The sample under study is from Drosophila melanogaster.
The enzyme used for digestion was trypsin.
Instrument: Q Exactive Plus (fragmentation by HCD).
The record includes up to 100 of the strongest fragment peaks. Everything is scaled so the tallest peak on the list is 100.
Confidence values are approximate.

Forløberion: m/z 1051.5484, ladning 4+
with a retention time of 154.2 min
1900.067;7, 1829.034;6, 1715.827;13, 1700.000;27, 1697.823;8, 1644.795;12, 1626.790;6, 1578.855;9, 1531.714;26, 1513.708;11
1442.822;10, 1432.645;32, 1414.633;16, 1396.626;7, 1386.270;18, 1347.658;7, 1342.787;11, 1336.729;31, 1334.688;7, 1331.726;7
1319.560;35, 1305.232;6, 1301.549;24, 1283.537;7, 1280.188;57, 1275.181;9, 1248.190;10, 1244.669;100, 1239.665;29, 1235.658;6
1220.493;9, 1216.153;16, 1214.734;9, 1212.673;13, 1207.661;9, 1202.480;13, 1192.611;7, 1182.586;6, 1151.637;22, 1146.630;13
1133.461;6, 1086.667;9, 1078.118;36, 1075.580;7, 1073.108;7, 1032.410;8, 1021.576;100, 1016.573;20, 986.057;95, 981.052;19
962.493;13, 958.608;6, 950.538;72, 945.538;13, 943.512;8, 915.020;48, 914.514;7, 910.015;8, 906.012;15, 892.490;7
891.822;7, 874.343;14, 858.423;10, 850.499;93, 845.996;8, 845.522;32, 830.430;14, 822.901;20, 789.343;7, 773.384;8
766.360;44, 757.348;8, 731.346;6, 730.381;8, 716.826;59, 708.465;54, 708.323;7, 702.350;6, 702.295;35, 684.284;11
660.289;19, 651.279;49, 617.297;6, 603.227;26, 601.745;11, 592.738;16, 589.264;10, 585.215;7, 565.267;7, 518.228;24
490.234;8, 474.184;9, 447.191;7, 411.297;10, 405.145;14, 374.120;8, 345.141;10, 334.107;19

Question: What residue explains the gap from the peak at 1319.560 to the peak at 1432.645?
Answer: Subtraction gives 113.085, which matches the residue mass of leucine or isoleucine (L/I) (113.084).

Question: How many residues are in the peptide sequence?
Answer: Its length is 39 residues.

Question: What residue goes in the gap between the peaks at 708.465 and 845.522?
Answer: Between the peaks lies a gap of 137.057, matching histidine (H), for which the residue mass is 137.059.

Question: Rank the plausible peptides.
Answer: TQDEEVGDGTTSVIVLAGEM[+15.9949]LAAAEPFLQQQIHPTVIIR[+10.0083] [99%]

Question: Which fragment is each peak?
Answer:
1021.576,y18 2+
1244.669,y22 2+
986.057,y17 2+
850.499,y14 2+
950.538,y16 2+
1280.188,y23 2+
708.465,y6
915.020,y15 2+
1078.118,y19 2+
1319.560,b13
702.295,b6
845.522,y7
1432.645,b14
1336.729,y24 2+
1700.000,y14
603.227,b5
1531.714,b15
1301.549,b13-H2O
1151.637,y20 2+
334.107,int GEM[+15.9949]
1386.270,y25 2+
1414.633,b14-H2O
1216.153,y21 2+
906.012,y15-H2O 2+
405.145,int AGEM[+15.9949]
874.343,b8
1212.673,y22-CH4SO 2+
1715.827,b17
1202.480,b12-H2O
1644.795,b16
1513.708,b15-H2O
684.284,b6-H2O
1342.787,y11
1248.190,y23-CH4SO 2+
411.297,y3
345.141,b3
1214.734,y10
1086.667,y9
1220.493,b12
474.184,b4
1032.410,b10
374.120,int DEE
1697.823,b17-H2O
1900.067,y16
585.215,b5-H2O
447.191,int GEM[+15.9949]L
1235.658,y22-H2O 2+
1626.790,b16-H2O
1829.034,y15
1133.461,b11
958.608,y8

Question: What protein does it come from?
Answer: T-complex protein 1 subunit gamma (CCT3, P48605), residues 87 to 125.